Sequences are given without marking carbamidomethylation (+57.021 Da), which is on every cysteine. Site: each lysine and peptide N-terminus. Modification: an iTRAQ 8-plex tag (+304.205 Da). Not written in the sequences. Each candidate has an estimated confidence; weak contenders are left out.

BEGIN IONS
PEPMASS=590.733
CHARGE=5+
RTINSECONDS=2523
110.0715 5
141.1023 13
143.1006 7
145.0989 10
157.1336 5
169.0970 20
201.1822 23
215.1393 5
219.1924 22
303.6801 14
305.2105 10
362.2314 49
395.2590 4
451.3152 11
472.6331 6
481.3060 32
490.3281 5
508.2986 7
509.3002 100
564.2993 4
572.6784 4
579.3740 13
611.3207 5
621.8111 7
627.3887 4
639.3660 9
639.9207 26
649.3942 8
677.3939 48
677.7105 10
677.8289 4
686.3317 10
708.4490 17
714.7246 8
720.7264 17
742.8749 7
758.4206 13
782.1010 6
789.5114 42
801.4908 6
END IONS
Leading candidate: GFPAIEDAENWHGKPLGAK
P(correct): 0.99
Theoretical neutral mass: 2948.6277 Da
Matched intensity: 77%
Bond coverage: 14 of 18
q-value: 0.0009
Protein: transketolase (C7M84_021151, A0A423SA92)
Neutral mass: 2948.629 Da
Residues whose order the peaks leave open: A8-E9, G13-K14, P15-L16, G17-A18
What each peak is: 110.0715 = Imm-H | 141.1023 = int. PA-CO | 169.0970 = int. PA | 305.2105 = tag ion | 362.2314 = b1 | 395.2590 = y5^2 | 451.3152 = y1 | 472.6331 = y8^3 | 481.3060 = a2 | 490.3281 = int. GK | 509.3002 = b2 | 572.6784 = y10^3 | 579.3740 = y3 | 627.3887 = int. HGK | 639.3660 = y12^3 | 639.9207 = y7^2 | 649.3942 = a4 | 677.3939 = b4 | 677.7105 = y13^3 | 708.4490 = y8^2 | 720.7264 = y14^3 | 758.4206 = y15^3 | 782.1010 = y16^3 | 789.5114 = y5 | 801.4908 = y9^2

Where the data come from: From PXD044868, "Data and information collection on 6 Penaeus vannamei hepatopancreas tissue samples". The sample derives from Penaeus vannamei. Peptides were generated by digestion with trypsin. Note that the instrument was Q Exactive HF.